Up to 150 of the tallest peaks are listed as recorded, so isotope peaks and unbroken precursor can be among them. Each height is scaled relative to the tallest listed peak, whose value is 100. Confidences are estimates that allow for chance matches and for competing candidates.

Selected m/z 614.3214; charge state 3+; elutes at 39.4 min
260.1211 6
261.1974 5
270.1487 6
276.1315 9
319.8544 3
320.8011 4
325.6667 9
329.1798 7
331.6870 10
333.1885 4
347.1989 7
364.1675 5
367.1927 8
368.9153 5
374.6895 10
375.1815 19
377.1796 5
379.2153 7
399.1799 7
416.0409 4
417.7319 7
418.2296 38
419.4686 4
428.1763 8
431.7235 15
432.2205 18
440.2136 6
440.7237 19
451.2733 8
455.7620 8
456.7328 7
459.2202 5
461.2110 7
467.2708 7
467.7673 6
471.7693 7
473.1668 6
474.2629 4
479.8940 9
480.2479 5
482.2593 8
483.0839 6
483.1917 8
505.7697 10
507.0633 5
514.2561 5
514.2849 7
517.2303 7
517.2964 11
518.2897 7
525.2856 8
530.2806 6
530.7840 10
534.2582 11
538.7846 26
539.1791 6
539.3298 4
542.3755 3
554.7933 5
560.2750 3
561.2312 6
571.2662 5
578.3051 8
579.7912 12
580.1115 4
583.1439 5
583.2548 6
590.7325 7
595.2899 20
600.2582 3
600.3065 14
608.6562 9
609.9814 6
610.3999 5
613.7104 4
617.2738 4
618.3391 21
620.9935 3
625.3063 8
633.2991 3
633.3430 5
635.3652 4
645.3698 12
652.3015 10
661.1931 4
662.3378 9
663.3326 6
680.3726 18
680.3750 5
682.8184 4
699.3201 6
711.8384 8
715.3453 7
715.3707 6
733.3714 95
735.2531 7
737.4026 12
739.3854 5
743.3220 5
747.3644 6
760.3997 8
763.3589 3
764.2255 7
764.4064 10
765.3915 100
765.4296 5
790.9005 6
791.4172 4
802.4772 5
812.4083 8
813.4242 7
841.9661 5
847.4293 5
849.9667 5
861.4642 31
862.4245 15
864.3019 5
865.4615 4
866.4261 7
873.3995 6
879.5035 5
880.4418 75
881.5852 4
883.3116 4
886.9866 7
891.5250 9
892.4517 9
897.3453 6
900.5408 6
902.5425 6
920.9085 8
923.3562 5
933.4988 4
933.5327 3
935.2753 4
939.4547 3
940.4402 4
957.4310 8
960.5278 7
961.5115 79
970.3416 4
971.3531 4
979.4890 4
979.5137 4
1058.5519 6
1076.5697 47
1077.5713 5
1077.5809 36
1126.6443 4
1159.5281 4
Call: GGQ(deam)THIGLPVFDTVAEAK [0.90]
Mass error: +3.1 ppm
Intensity explained: 48%
Backbone bonds with an ion: 13 of 17
From protein: Succinate--CoA ligase [ADP-forming] subunit alpha (sucD, A0A0H3C3C4)
Residues: 44-61
Species: Caulobacter vibrioides
Precursor neutral mass: 1839.942 Da
Order not shown by the fragments: G2-H5, A17-K18
Fragment ions: 765.3915 = b8, 733.3714 = y7, 961.5115 = b10, 880.4418 = y8, 1076.5697 = y10, 418.2296 = y4, 1077.5809 = y10 isotope, 538.7846 = y10++, 618.3391 = y6, 595.2899 = b6, 440.7237 = y8++, 680.3726 = y13++, 431.7235 = b9++, 862.4245 = b9, 517.2964 = y5, 652.3015 = b7, 374.6895 = b8-NH3++, 892.4517 = y17++, 812.4083 = b16++, 367.1927 = y7++, 347.1989 = y3, 329.1798 = y3-H2O, 530.2806 = y10-NH3++, 747.3644 = b8-H2O, 715.3707 = y7-H2O, 1058.5519 = y10-H2O, 554.7933 = b11++, 1077.5713 = y10 isotope, 459.2202 = PVFD internal, 979.5137 = y9, 560.2750 = PVFDT internal

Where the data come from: Sample: Caulobacter vibrioides NA1000. Sample details: strain: NA1000; material: whole cells. Digestion protease: trypsin. Instrument | timsTOF Pro.